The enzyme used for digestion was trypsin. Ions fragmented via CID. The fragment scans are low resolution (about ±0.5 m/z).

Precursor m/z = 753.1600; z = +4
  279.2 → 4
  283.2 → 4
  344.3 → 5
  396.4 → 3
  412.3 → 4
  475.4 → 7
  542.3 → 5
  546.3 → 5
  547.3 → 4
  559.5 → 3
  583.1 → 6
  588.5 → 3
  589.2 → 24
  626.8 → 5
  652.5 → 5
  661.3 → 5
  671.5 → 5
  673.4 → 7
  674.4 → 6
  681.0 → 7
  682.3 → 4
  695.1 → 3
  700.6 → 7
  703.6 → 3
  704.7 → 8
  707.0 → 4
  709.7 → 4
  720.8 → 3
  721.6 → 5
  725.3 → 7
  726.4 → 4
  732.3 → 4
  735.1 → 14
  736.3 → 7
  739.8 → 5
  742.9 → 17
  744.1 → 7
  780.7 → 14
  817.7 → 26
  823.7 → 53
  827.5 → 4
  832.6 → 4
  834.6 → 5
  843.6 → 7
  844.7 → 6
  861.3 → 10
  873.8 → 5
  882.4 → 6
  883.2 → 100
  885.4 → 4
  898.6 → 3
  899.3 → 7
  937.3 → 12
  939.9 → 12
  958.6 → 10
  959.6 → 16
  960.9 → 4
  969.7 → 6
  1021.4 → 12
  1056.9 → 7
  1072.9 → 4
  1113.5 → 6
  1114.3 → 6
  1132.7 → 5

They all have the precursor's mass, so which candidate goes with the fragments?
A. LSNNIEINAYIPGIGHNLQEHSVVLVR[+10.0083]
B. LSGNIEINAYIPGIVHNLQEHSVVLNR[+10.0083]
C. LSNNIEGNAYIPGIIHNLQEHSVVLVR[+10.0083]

The peptide is LSNNIEINAYIPGIGHNLQEHSVVLVR[+10.0083] (A).

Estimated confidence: 99%
Assigned peaks: 542.3: b5, 589.2: y16 3+, 682.3: y6, 742.9: y20 3+, 780.7: y21 3+, 823.7: y22 3+, 834.6: y15 2+, 861.3: y23 3+, 883.2: y16 2+, 937.3: y25 3+, 939.9: y17 2+, 958.6: b18-H2O 2+, 1021.4: y18 2+, 1132.7: b10